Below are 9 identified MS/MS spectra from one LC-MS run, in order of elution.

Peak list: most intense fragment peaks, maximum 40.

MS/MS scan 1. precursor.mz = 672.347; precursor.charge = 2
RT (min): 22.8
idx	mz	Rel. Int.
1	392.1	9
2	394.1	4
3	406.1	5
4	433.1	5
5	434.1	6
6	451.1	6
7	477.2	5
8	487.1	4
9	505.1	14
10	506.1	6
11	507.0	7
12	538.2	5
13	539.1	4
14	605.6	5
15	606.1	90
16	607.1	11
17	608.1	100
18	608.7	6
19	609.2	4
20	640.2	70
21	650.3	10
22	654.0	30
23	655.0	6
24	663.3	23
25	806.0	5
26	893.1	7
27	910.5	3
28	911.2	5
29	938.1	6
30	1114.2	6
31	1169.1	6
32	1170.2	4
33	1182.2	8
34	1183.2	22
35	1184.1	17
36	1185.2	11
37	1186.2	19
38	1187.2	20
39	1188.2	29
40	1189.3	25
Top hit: [+304.2071]-TFTNQSGER (90%)
Molecular formula: C50[13C]7H91N15[15N]2O20; Theoretical neutral mass: 1342.6802 Da; Share of listed intensity explained: 10%; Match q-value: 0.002
Ions assigned:
  654.0 b3
  663.3 precursor-18(2+)
  655.0 b3 isotope
  406.1 b1

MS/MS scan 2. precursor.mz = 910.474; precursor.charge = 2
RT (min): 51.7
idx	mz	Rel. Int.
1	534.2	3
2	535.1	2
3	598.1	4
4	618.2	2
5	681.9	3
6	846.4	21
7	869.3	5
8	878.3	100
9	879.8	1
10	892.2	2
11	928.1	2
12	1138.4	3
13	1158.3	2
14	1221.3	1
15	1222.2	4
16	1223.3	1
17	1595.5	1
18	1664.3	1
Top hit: [+304.2071]-TEM[+15.9949]PISQDM[+15.9949]K[+304.2071] (90%)
Molecular formula: C64[13C]14H132N14[15N]4O26S2; Theoretical neutral mass: 1818.9353 Da; Share of listed intensity explained: 14%; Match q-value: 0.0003
Ions assigned:
  598.1 y2
  1222.2 b8
  1138.4 y7
  681.9 b3
  535.1 b2
  892.2 b5
  928.1 y5
  1223.3 b8 isotope

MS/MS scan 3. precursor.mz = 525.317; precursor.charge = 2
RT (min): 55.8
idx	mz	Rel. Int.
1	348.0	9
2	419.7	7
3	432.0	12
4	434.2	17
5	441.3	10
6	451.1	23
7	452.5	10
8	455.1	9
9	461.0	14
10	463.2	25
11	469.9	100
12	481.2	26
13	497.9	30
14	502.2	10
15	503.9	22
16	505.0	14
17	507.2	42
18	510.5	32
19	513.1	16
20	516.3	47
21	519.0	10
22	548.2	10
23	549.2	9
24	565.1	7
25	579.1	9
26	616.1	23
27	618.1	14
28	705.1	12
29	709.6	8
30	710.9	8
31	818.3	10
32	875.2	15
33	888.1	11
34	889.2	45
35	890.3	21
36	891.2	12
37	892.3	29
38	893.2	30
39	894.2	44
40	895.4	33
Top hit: [+304.2071]-EAISIGR (90%)
Molecular formula: C39[13C]7H81N11[15N]2O14; Theoretical neutral mass: 1048.6201 Da; Share of listed intensity explained: 16%; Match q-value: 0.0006
Ions assigned:
  516.3 precursor-18(2+)
  616.1 y6
  875.2 b6
  618.1 b3
  432.0 y4
  705.1 b4
  818.3 b5

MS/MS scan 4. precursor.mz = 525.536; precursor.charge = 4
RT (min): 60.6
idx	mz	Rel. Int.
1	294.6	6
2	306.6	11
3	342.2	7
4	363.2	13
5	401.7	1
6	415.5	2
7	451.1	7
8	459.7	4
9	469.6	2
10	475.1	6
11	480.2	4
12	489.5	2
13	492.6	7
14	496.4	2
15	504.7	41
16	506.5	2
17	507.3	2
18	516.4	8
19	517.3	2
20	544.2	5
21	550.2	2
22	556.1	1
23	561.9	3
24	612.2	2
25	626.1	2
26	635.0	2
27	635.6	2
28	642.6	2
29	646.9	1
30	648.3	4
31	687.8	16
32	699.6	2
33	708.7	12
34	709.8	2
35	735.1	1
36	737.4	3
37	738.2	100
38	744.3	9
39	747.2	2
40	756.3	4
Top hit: [+304.2071]-VAHAFEQATDHHK[+304.2071] (99%)
Molecular formula: C81[13C]14H145N23[15N]4O26; Theoretical neutral mass: 2098.1205 Da; Share of listed intensity explained: 39%; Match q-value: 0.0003
Ions assigned:
  504.7 b11(3+)
  687.8 b10(2+)
  363.2 y3(2+)
  708.7 y9(2+) or y3-17
  306.6 b3(2+)
  744.3 y10(2+)
  342.2 b4(2+)
  756.3 b11(2+)
  480.2 b6(2+)
  635.6 y8(2+)

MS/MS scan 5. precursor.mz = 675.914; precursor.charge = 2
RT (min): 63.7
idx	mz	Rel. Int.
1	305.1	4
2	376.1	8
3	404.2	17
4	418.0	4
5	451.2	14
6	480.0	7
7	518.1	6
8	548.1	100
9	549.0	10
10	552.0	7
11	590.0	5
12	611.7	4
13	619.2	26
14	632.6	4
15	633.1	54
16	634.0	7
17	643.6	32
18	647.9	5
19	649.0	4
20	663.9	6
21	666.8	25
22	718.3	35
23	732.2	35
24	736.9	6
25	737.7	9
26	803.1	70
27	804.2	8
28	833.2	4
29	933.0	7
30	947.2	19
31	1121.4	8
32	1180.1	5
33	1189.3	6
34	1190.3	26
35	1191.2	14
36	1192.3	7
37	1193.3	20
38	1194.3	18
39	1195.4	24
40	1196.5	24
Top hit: [+304.2071]-VNDVAPK[+304.2071] (99%)
Molecular formula: C48[13C]14H105N11[15N]4O17; Theoretical neutral mass: 1349.8164 Da; Share of listed intensity explained: 63%; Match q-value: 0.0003
Ions assigned:
  548.1 y2
  803.1 b5
  633.1 b3
  718.3 y4
  732.2 b4
  619.2 y3
  666.8 precursor-18(2+)
  947.2 y6
  404.2 b1
  451.2 y1
  549.0 y2 isotope
  376.1 a1
  804.2 b5 isotope
  634.0 b3 isotope
  518.1 b2
  833.2 y5

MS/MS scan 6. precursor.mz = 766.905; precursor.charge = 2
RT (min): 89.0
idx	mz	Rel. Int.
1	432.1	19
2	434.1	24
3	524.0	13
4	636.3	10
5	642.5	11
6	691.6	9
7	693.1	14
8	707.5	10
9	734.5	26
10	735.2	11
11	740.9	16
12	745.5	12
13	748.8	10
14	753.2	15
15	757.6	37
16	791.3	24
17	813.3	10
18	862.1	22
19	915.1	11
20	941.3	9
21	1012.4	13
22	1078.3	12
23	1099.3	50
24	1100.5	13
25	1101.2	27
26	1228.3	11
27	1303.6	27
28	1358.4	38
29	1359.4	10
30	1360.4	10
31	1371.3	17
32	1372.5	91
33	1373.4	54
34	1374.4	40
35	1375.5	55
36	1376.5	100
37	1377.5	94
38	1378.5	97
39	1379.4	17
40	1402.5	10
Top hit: [+304.2071]-ESAQAAFSYVR (99%)
Molecular formula: C62[13C]7H106N16[15N]2O21; Theoretical neutral mass: 1531.7955 Da; Share of listed intensity explained: 25%; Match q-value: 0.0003
Ions assigned:
  1099.3 y10
  1358.4 b10
  757.6 precursor-18(2+)
  434.1 b1
  791.3 b5
  862.1 b6
  524.0 y4
  1100.5 y10 isotope
  1012.4 y9
  1078.3 b8-18
  813.3 y7
  1359.4 b10 isotope
  941.3 y8

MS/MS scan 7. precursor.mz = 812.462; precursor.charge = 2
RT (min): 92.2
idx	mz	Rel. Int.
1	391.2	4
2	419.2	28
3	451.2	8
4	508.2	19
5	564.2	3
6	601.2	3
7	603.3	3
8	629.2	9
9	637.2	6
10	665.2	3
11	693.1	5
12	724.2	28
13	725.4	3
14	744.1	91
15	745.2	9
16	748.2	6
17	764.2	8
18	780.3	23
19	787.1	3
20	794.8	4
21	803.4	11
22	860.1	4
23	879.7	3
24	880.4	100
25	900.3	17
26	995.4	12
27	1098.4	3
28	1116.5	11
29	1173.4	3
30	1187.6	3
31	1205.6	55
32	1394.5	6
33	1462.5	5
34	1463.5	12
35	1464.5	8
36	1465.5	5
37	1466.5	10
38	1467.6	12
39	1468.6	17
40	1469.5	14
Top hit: [+304.2071]-NPLDGVSEGK[+304.2071] (99%)
Molecular formula: C58[13C]14H120N14[15N]4O23; Theoretical neutral mass: 1622.9125 Da; Share of listed intensity explained: 74%; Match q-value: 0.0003
Ions assigned:
  880.4 y6
  744.1 b4
  1205.6 y9
  419.2 b1
  724.2 y4
  508.2 y2
  900.3 b6
  995.4 y7
  803.4 precursor-18(2+)
  1116.5 b8
  629.2 b3
  745.2 b4 isotope
  451.2 y1
  637.2 y3
  391.2 a1
  1098.4 b8-18
  1187.6 y9-18
  603.3 y9(2+)
  601.2 a3
  1173.4 b9
  725.4 y4 isotope

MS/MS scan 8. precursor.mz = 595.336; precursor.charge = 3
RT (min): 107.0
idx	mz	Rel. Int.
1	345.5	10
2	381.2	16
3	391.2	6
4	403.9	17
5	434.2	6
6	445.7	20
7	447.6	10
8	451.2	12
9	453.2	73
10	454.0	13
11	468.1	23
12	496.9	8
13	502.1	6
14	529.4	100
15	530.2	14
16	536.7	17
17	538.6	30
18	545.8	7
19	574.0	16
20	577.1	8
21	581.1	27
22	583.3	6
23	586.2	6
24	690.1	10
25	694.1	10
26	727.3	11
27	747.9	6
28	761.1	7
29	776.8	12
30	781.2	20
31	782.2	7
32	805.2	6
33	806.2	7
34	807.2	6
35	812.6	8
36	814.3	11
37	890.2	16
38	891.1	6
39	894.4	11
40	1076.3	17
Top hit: [+304.2071]-EQQAELSILHVGR (99%)
Molecular formula: C71[13C]7H131N21[15N]2O24; Theoretical neutral mass: 1782.9913 Da; Share of listed intensity explained: 47%; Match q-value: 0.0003
Ions assigned:
  538.6 y10-18(2+)
  581.1 y5
  468.1 y4
  445.7 b5(2+)
  781.2 y7
  536.7 b7-18(2+)
  890.2 b5
  381.2 b4(2+)
  776.8 b11(2+)
  894.4 y8
  727.3 b10(2+)
  345.5 b3(2+)
  694.1 y6
  690.1 b3
  447.6 y8(2+)
  761.1 b4
  545.8 b7(2+)
  782.2 y7 isotope
  805.2 b12(2+)
  434.2 b1
  891.1 b5 isotope
  502.1 b6(2+)
  391.2 y7(2+)

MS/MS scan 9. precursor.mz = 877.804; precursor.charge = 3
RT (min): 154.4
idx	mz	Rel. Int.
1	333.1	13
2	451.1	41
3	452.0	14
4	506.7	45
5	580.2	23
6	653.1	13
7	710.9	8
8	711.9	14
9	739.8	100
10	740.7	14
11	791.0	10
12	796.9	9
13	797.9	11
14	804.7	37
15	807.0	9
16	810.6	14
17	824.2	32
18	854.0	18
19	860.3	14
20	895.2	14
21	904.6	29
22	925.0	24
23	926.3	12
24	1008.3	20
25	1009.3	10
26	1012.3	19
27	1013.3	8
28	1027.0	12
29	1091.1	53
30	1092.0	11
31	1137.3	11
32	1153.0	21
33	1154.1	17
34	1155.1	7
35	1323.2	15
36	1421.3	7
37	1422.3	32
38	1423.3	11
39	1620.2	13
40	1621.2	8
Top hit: [+304.2071]-AITYAALQENVDLTDEEK[+304.2071] (90%)
Molecular formula: C103[13C]14H189N23[15N]4O40; Theoretical neutral mass: 2630.3936 Da; Share of listed intensity explained: 52%; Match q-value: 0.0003
Ions assigned:
  739.8 b11(2+)
  1091.1 b17(2+)
  451.1 y1
  824.2 y4 or b5
  904.6 b14(2+) or y13(2+)
  925.0 y5
  580.2 y2
  1008.3 b7
  1012.3 y15-18(2+)
  854.0 b13(2+)
  860.3 y12-17(2+) or y12-18(2+)
  452.0 y1 isotope
  797.9 b12(2+)
  1009.3 b7 isotope

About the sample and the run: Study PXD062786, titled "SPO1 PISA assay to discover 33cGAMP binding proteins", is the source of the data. The sample was obtained from Bacillus phage SPO1. The study asks which proteins in Bacillus phage SPO1-infected cell lysate bind the bacterial immune signal 3′3′-cGAMP, as part of discovering the anti-CBASS protein Acb4. Lysates were incubated with buffer, 3′3′-cGAMP or 3′3′-cGG, heated across a temperature gradient, and the soluble proteins were compared by TMT-multiplexed proteome integral solubility alteration (PISA) proteomics. Conditions of this sample: material: phage-infected cell lysate; extract: soluble protein after heat treatment (PISA); multiplexed conditions: buffer control, 3′3′-cGAMP 200 µM, 3′3′-cGG 200 µM; heat gradient 48–58 °C. Digestion protease: trypsin. Instrument = Orbitrap Eclipse; fragmentation = CID. Fragment masses are of low resolution, good to about 0.5 m/z.